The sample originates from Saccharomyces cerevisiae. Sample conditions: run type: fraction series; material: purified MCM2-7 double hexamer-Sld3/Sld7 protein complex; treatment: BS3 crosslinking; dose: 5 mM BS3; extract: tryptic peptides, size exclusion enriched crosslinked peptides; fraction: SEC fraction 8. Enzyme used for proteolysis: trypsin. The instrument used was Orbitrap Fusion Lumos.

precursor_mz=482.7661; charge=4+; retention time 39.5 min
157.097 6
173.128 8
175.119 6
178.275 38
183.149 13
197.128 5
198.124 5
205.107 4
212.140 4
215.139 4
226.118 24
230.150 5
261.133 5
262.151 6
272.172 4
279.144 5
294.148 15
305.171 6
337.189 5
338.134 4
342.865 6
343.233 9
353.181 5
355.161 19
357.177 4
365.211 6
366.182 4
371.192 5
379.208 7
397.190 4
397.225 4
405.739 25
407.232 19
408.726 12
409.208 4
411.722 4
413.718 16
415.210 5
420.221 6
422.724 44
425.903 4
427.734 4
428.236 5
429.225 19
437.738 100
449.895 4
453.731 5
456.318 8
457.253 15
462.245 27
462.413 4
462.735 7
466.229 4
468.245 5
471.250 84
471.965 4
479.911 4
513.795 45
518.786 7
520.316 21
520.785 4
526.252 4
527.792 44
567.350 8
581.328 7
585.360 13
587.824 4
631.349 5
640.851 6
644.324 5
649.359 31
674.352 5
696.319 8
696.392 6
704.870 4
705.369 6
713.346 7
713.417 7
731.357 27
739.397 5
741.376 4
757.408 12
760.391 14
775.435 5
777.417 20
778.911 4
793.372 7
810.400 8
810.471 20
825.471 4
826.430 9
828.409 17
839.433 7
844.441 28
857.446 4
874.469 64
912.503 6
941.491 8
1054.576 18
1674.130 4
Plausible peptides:
1. KKEEEISPIPQELLM(+15.99)K [99%]
Modifications: oxidation on M15 | Elemental formula: C85H146N20O28S | Calculated mass: 1927.0336 Da | Precursor mass error: +0.9 ppm | Backbone bonds with an ion: 10 of 15 | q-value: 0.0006 | Taxon: Saccharomyces cerevisiae | Measured neutral mass: 1927.035 Da | Residues the ladder does not order: K1-E5, M15-K16
Assigned peaks: 294.148 = y2 | 407.232 = y3 | 520.316 = y4 | 649.359 = y5 | 777.417 = y6 | 874.469 = y7 | 437.738 = y7++ | 644.324 = b5 | 757.408 = b6 | 379.208 = b6++ | 844.441 = b7 | 422.724 = b7++ | 941.491 = b8 | 471.250 = b8++ | 1054.576 = b9 | 527.792 = b9++ | 704.870 = b12++ | 230.150 = y2-CH4SO | 343.233 = y3-CH4SO | 456.318 = y4-CH4SO | 585.360 = y5-CH4SO | 631.349 = y5-H2O | 713.417 = y6-CH4SO | 760.391 = y6-NH3 | 810.471 = y7-CH4SO | 857.446 = y7-NH3 | 405.739 = y7-CH4SO++ | 429.225 = y7-NH3++ | 739.397 = b6-H2O | 826.430 = b7-H2O | 413.718 = b7-H2O++ | 462.245 = b8-H2O++ | 462.735 = b8-NH3++ | 518.786 = b9-H2O++ | 198.124 = internal-PQ-CO | 226.118 = internal-PQ | 353.181 = internal-QEL-H2O | 355.161 = internal-PQE | 371.192 = internal-QEL | 468.245 = internal-IPQE | 581.328 = internal-PQELL | 705.369 = b12++ isotope